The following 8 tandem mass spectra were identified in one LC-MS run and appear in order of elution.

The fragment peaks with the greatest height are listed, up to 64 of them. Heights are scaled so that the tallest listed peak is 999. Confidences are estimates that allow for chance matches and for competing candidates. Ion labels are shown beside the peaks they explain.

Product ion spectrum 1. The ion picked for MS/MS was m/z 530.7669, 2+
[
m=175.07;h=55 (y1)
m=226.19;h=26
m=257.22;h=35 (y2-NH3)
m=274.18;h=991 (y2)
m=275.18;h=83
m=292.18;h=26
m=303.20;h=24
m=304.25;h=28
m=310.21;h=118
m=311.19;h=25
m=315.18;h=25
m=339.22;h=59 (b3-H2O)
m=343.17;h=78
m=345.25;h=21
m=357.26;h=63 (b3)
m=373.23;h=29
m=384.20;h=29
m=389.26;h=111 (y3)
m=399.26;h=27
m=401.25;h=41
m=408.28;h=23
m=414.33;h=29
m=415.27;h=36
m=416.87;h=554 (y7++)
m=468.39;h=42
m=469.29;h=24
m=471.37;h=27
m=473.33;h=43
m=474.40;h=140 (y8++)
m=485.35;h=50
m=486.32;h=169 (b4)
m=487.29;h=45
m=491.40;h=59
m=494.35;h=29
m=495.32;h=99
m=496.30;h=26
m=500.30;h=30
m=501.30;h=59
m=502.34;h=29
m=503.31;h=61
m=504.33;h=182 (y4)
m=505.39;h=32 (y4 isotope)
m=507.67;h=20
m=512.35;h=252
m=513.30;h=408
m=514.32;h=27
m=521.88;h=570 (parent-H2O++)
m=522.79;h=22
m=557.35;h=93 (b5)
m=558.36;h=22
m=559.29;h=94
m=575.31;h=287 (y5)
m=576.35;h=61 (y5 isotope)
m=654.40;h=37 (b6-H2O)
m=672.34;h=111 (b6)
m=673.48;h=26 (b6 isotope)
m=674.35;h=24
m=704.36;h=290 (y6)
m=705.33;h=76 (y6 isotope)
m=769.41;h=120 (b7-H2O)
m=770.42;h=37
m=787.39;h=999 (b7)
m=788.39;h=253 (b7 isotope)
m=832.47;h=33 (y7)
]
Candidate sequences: {"LDKEAN[Deamidated]DVR": 0.98}
Modifications: deamidation on N6 | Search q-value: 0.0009 | Source protein: Acetate kinase (ackA, Q18B36) | Protein's organism: Clostridioides difficile | Neutral mass: 1059.519 Da

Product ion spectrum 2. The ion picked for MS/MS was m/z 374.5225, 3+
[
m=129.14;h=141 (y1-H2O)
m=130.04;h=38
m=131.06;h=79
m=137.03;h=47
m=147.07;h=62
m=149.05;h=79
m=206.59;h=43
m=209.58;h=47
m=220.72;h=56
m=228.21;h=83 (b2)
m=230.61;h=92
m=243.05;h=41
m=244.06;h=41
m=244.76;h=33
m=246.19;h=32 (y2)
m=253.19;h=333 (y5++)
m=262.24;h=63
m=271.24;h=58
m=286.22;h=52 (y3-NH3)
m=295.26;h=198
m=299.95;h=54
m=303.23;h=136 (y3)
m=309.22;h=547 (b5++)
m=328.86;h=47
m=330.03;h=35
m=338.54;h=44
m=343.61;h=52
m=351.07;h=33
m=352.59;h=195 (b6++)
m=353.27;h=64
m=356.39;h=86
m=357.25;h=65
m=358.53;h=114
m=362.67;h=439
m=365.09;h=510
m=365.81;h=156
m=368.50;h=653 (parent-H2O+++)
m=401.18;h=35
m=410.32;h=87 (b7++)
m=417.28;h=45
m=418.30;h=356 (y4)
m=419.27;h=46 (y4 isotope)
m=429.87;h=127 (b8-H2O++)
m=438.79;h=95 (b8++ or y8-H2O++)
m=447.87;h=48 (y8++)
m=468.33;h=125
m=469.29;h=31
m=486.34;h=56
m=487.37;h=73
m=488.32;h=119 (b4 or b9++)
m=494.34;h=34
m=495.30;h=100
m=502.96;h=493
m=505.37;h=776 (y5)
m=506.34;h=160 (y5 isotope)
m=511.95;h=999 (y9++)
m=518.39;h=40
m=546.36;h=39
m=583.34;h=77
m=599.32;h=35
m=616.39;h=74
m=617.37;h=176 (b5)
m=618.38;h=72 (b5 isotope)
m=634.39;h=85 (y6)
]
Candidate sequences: {"VKEMESN[Deamidated]GVK": 0.99}
Modifications: deamidation on N7 | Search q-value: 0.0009 | Source protein: Aminotransferase (aspC, Q18CJ7) | Protein's organism: Clostridioides difficile | Neutral mass: 1120.546 Da

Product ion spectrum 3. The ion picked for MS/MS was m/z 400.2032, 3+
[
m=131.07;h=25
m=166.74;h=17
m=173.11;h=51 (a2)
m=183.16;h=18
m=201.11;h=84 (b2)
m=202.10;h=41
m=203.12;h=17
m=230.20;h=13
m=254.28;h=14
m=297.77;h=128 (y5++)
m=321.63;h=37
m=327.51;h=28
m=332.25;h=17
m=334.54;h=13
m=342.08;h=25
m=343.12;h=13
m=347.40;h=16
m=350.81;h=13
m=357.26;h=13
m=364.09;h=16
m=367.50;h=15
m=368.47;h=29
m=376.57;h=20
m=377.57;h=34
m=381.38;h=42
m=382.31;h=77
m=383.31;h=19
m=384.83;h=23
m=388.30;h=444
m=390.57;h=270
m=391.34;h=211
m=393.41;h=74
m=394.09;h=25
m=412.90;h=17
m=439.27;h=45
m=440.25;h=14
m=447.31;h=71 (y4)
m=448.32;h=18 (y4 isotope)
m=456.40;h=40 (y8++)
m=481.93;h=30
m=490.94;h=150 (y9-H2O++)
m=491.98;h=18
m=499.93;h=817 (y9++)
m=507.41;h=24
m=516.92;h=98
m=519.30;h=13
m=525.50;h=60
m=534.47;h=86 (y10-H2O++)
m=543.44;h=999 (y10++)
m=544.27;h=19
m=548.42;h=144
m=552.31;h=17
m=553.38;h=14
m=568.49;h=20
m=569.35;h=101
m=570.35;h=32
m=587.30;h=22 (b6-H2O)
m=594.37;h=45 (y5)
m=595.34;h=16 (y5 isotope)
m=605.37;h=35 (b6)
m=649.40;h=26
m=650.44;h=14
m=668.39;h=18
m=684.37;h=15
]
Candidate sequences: {"ISSSTEFN[Deamidated]GKK": 0.98}
Modifications: deamidation on N8 | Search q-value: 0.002 | Source protein: Flagellin (fliC, Q18CX7) | Protein's organism: Clostridioides difficile | Neutral mass: 1197.588 Da

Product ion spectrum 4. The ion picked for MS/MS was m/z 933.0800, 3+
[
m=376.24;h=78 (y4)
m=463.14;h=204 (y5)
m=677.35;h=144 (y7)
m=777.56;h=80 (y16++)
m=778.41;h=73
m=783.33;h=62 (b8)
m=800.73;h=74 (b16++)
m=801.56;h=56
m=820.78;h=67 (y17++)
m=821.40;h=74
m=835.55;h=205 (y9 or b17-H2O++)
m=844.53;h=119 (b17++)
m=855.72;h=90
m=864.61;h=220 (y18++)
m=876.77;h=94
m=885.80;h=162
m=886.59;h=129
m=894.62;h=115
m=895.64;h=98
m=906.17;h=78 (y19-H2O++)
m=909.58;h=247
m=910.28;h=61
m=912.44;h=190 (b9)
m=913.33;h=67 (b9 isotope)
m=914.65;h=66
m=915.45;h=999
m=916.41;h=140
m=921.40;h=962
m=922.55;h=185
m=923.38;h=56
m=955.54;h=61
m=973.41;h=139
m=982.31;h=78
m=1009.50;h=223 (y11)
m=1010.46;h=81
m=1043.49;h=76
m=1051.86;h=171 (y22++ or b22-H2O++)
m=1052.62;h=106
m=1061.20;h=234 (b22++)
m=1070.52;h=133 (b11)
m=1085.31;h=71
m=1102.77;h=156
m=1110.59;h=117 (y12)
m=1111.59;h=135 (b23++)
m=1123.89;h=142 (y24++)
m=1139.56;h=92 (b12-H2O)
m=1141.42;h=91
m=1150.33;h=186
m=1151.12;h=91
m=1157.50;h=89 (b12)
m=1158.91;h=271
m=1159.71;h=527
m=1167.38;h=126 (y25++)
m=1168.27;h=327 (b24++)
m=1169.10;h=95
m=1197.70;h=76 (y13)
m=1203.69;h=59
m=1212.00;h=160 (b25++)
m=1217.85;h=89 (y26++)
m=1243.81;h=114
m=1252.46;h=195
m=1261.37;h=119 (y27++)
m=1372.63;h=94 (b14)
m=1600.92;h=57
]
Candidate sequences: {"YISTSGSSEGTSSQNNSTSSGTTISGN[Deamidated]GK": 0.90}
Modifications: deamidation on N27 | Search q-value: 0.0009 | Source protein: SH3-domain protein (CD630_11350, Q18AZ7) | Protein's organism: Clostridioides difficile | Neutral mass: 2796.218 Da

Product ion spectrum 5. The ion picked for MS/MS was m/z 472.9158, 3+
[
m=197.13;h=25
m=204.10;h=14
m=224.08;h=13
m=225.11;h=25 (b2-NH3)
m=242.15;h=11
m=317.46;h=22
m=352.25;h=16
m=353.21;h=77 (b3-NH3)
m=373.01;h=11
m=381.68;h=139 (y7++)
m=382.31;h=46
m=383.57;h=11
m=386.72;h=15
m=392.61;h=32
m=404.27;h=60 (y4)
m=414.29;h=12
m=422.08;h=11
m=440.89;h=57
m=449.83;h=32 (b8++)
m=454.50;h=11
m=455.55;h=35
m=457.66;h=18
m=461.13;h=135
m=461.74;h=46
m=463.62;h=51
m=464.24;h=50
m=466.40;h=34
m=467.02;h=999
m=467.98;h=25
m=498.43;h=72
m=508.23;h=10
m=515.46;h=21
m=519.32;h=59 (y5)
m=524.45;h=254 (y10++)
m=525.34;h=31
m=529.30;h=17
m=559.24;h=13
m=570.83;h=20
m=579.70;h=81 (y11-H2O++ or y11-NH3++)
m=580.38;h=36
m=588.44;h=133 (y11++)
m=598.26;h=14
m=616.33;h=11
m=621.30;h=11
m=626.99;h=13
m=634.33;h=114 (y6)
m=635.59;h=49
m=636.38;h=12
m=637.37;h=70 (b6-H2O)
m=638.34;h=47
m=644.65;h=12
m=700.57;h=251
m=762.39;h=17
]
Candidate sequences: {"QLQDGLKDN[Deamidated]SIGK": 0.98}
Modifications: deamidation on N9 | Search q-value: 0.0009 | Source protein: Precursor of the S-layer proteins (slpA, Q183M8) | Protein's organism: Clostridioides difficile | Neutral mass: 1415.726 Da

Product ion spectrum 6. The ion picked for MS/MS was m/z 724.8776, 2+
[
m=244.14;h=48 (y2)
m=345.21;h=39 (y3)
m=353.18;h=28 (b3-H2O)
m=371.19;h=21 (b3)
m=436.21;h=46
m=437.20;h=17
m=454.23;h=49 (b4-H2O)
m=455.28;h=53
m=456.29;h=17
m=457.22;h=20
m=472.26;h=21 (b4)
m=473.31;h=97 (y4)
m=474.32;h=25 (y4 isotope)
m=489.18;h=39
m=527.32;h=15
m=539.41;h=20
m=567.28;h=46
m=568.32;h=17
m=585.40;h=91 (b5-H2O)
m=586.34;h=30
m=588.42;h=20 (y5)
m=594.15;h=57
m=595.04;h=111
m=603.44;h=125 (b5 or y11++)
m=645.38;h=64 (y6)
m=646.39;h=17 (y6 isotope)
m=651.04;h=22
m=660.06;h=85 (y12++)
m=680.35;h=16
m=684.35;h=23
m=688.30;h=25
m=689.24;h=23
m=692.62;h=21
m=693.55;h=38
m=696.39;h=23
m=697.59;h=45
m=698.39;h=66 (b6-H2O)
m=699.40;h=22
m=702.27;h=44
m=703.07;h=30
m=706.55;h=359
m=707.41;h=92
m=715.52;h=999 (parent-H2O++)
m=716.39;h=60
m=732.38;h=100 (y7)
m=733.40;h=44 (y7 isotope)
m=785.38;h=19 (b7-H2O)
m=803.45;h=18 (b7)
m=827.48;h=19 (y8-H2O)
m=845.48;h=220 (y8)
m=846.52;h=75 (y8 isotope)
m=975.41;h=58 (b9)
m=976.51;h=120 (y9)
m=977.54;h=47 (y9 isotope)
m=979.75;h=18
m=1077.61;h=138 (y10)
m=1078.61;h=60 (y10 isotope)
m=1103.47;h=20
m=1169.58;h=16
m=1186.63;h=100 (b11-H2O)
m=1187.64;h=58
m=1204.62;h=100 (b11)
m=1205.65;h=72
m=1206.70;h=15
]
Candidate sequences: {"ELQTMISGDKTPK via the M+1 peak": 0.99}
Modifications: none | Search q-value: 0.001 | Source protein: ABC-type transport system, sugar-family extracellular solute-binding protein (CD630_25500, Q182N7) | Protein's organism: Clostridioides difficile | Neutral mass: 1447.741 Da (M+1 peak)

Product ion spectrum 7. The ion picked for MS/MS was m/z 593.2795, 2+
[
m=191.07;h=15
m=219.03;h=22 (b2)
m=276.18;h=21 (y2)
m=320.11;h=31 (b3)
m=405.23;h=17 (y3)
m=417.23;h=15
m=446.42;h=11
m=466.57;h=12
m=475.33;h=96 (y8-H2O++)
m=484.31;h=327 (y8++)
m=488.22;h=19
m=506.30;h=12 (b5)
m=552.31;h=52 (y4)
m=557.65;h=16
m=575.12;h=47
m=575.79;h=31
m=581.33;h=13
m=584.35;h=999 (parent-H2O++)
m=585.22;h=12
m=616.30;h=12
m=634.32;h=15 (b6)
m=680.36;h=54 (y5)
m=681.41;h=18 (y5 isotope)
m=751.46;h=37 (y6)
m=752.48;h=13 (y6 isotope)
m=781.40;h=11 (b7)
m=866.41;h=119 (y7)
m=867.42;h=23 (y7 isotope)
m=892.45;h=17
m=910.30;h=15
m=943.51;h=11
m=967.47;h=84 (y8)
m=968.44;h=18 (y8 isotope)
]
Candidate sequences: {"AFTN[Deamidated]AQFETR": 0.95}
Modifications: deamidation on N4 | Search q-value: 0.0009 | Neutral mass: 1184.544 Da

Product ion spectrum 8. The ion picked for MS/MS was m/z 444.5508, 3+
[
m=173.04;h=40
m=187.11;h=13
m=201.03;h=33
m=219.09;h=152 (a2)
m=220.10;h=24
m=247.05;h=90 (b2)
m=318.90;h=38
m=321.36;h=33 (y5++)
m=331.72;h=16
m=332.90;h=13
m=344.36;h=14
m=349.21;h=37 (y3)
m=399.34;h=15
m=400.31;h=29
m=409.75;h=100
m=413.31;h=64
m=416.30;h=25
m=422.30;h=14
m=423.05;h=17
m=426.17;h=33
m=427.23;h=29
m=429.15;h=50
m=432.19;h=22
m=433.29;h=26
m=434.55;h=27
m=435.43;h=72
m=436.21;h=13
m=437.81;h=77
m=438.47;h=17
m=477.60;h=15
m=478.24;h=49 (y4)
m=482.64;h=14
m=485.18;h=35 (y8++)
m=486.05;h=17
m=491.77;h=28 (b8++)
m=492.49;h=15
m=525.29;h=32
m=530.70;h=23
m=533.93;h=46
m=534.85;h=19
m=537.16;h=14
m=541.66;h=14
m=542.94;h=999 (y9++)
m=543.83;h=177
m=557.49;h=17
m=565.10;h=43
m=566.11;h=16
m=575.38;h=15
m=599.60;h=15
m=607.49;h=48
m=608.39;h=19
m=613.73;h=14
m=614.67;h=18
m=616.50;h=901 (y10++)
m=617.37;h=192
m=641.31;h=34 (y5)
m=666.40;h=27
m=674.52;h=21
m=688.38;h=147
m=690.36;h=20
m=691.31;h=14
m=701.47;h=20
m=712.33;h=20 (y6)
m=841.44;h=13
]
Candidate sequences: {"VFDKEAYEMAK via the M+1 peak": 0.99}
Modifications: none | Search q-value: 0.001 | Source protein: ATP-dependent 6-phosphofructokinase (pfkA, Q180P4) | Protein's organism: Clostridioides difficile | Neutral mass: 1330.631 Da (M+1 peak)

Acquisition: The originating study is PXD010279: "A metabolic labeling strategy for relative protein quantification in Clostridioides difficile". The specimen is from Clostridioides difficile 630. Protease: trypsin. Setup: LTQ Orbitrap Velos, CID. MS2 resolution: low (0.5 m/z tolerance).